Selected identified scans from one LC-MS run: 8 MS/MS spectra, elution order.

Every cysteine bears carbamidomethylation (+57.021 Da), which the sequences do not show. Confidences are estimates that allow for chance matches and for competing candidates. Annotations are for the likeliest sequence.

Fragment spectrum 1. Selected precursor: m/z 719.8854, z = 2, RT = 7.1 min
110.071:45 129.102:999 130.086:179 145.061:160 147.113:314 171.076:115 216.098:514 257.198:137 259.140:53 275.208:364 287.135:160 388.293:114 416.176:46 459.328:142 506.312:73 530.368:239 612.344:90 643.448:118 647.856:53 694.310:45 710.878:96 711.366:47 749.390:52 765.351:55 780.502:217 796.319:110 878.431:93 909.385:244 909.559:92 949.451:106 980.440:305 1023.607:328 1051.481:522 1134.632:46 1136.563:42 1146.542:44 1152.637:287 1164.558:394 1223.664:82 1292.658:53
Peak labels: 147.11: y1 +K, 275.21: y2 +K, 388.29: y3 +I, 459.33: y4 +A, 530.37: y5 +A, 643.45: y6 +L, 780.50: y7 +H, 909.56: y8 +E, 1023.61: y9 +N, 1152.64: y10 +E, 1223.66: y11 +A, 612.34: y11++, 647.86: y12++ +A, 145.06: b2 +SG, 216.10: b3 +A, 287.14: b4 +A, 416.18: b5 +E, 796.32: b8 +NEH, 980.44: b10 +LA, 1051.48: b11 +A, 1164.56: b12 +I, 1292.66: b13 +K, 129.10: y1-H2O, 130.09: y1-NH3, 257.20: y2-H2O, 1134.63: y10-H2O, 1146.54: b12-H2O, 259.14: a4, 1136.56: a12, 710.88: precursor-H2O++, 711.37: precursor-NH3++, 110.07: imm. H
Possible identities:
- SGAAENEHLAAIKK (near certain)
Chemical formula: C61H103N19O21
Theoretical neutral mass: 1437.7576 Da

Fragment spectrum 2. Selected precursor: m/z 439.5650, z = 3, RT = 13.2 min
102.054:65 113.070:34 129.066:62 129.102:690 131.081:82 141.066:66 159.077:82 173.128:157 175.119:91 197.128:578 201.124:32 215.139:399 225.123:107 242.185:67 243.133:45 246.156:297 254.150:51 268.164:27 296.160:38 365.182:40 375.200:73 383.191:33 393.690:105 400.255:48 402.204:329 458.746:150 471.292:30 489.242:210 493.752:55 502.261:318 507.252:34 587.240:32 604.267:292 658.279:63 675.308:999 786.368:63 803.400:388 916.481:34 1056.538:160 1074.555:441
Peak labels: 175.12: y1 +R, 246.16: y2 +A, 375.20: y3 +E, 489.24: y4 +N, 604.27: y5 +D, 675.31: y6 +A, 803.40: y7 +K, 402.20: y7++, 916.48: y8 +L, 458.75: y8++, 502.26: y9++ +S, 1074.56: y10 +A, 243.13: b2 +EL, 587.24: y5-NH3, 658.28: y6-NH3, 786.37: y7-NH3, 393.69: y7-NH3++, 493.75: y9-NH3++, 1056.54: y10-H2O, 225.12: b2-H2O, 296.16: b3-H2O, 383.19: b4-H2O, 102.05: a1, 215.14: a2, 131.08: internal AS-CO, 141.07: internal AS-H2O, 159.08: internal AS, 173.13: internal SL-CO, 201.12: internal SL, 242.19: internal LK, 400.26: internal ASLK
Possible identities:
- ELASLKADNEAR (near certain)
Chemical formula: C54H93N17O21
Theoretical neutral mass: 1315.6732 Da

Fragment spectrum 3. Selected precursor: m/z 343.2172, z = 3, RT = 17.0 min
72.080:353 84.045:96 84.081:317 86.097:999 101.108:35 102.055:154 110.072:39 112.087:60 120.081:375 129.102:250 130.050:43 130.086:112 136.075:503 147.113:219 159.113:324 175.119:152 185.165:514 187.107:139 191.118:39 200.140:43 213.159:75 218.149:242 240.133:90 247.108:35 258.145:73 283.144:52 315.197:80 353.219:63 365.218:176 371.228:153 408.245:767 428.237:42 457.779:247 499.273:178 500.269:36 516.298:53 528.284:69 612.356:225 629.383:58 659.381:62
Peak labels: 175.12: y1 +R, 516.30: y4 +ANR, 629.38: y5 +L, 315.20: y5++, 408.25: y7++ +SV, 457.78: y8++ +V, 213.16: b2 +LV, 428.24: y3-NH3, 499.27: y4-NH3, 612.36: y5-NH3, 185.17: a2, 159.11: internal VS-CO, 187.11: internal VS, 72.08: imm. V, 86.10: imm. L/I, 112.09: imm. R-NH3
Possible identities:
- LVSVLANRR (near certain)
Chemical formula: C44H82N16O12
Theoretical neutral mass: 1026.6298 Da
Probably mixed in: KELEYFAK (3+, m/z 343.19): 147.11: y1, 218.15: y2, 258.15: b2, 365.22: y3, 371.23: b3, 500.27: b4, 528.28: y4

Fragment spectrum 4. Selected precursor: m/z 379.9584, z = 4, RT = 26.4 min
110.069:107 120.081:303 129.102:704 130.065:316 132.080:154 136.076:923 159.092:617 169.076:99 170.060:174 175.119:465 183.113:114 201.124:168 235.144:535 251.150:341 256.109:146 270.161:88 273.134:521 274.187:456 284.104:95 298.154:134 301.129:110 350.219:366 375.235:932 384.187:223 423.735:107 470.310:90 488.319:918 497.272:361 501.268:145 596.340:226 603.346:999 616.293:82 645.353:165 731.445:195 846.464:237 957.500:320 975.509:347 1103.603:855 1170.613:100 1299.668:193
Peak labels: 175.12: y1 +R, 274.19: y2 +V, 375.24: y3 +T, 488.32: y4 +L, 603.35: y5 +D, 731.45: y6 +K, 846.46: y7 +D, 423.74: y7++, 975.51: y8 +E, 1103.60: y9 +K, 645.35: y10++ +W, 470.31: y4-H2O, 957.50: y8-H2O, 183.11: internal TV-H2O, 201.12: internal TV, 273.13: internal NW-CO, 301.13: internal NW, 501.27: internal KEDK, 159.09: imm. W
Possible identities:
- INWKEDKDLTVR (near certain)
Chemical formula: C67H109N19O21
Theoretical neutral mass: 1515.8045 Da

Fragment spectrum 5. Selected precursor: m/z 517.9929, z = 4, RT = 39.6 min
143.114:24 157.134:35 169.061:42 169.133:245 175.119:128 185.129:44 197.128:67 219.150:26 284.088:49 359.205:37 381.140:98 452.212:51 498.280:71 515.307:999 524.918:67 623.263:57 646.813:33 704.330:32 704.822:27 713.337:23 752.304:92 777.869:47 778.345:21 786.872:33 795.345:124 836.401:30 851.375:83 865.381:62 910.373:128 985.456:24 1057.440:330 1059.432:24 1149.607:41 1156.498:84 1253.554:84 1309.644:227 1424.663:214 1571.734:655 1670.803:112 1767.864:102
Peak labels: 175.12: y1 +R, 515.31: y4 +PSR, 1149.61: y9, 1309.64: y10 +C, 1424.66: y11 +D, 1571.73: y12 +F, 1670.80: y13 +V, 1767.86: y14 +P, 498.28: y4-NH3, 646.81: y10-NH3++, 704.33: y11-NH3++, 777.87: y12-NH3++, 169.06: b2-H2O, 284.09: b3-H2O, 381.14: b4-H2O, 169.13: internal PV-CO, 197.13: internal PV
Possible identities:
- EGDPVFDCYSLRDPSRR (near certain)
Chemical formula: C87H133N27O30S
Theoretical neutral mass: 2067.9432 Da

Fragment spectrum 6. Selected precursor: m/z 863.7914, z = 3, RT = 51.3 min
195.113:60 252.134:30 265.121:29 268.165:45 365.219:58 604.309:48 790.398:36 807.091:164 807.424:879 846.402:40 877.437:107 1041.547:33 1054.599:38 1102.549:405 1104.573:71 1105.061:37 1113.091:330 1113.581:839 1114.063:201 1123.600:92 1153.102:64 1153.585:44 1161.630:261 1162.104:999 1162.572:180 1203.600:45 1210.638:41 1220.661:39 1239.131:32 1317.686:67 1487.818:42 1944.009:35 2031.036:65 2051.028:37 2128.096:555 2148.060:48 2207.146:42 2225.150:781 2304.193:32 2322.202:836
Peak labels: 604.31: y5, 790.40: y7 +SV, 877.44: y8 +S, 1102.55: y10 +PQ, 1203.60: y11 +T, 807.42: y15++, 1944.01: y18 +SSR, 2031.04: y19 +S, 2128.10: y20 +P, 2225.15: y21 +P, 1113.09: y21++, 2322.20: y22 +P, 807.09: y23+++ +P, 268.17: b3 +LGP, 365.22: b4 +P, 1487.82: b15, 2207.15: y21-H2O, 1104.57: y21-NH3++, 2304.19: y22-H2O, 1153.10: y22-NH3++, 195.11: internal PP, 252.13: internal GPP
Possible identities:
- LGPPPPSSSRPSLLTPQSSVISNDR (very likely)
Chemical formula: C111H185N33O38
Theoretical neutral mass: 2588.3558 Da

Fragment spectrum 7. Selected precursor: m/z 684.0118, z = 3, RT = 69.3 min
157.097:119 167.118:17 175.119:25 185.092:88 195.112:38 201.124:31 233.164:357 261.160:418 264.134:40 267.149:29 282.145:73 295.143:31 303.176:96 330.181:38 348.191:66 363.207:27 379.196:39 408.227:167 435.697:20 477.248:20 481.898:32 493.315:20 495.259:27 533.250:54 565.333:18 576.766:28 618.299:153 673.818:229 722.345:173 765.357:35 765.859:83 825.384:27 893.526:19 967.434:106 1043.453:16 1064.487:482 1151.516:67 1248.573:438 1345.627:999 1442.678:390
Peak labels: 175.12: y1 +R, 303.18: y2 +Q, 618.30: y4 +WE, 435.70: y6++ +HD, 967.43: y7 +P, 1064.49: y8 +P, 1151.52: y9 +S, 1248.57: y10 +P, 1345.63: y11 +P, 1442.68: y12 +P, 765.36: y13++ +S, 261.16: b2 +LF, 408.23: b3 +F, 233.16: a2, 157.10: internal SP-CO, 167.12: internal PP-CO, 185.09: internal SP, 195.11: internal PP, 201.12: internal IS, 264.13: internal SPP-H2O, 267.15: internal FF-CO, 282.15: internal SPP, 295.14: internal FF, 330.18: internal FIS-H2O, 348.19: internal FIS, 379.20: internal SPPP, 495.26: internal FFIS
Possible identities:
- LFFISPPPSPPHDWEQR (near certain)
Chemical formula: C98H136N24O25
Theoretical neutral mass: 2049.0108 Da

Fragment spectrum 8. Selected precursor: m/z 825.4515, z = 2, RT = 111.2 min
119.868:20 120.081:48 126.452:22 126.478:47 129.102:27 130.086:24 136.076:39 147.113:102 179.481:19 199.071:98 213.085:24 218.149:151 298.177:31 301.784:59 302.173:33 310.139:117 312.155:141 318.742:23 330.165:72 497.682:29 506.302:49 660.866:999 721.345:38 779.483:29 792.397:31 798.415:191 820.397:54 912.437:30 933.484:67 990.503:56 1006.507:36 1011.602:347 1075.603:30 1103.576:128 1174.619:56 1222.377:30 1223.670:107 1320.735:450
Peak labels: 147.11: y1 +K, 218.15: y2 +A, 1011.60: y9, 506.30: y9++, 1223.67: y11 +PD, 1320.74: y12 +P, 660.87: y12++, 330.17: b3 +(+42.01)-SSL, 129.10: y1-H2O, 130.09: y1-NH3, 199.07: b2-H2O, 312.16: b3-H2O, 302.17: a3, 213.09: internal PD, 298.18: internal SLP, 310.14: internal PPD
Possible identities:
- (+42.01)-SSLPPDPWQVLGIAK (very likely)
Chemical formula: C77H120N18O22
Theoretical neutral mass: 1648.8825 Da

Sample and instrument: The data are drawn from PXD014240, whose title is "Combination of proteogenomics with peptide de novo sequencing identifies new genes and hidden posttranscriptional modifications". Species: Sordaria macrospora. Sample conditions: strain: R19027 (wild type); genotype: wild type; genome: PRJNA391581; material: mycelium; time: 7 days; medium: BMM liquid medium; method: trypsin digestion, pH 8. Enzymatic digestion was performed using trypsin.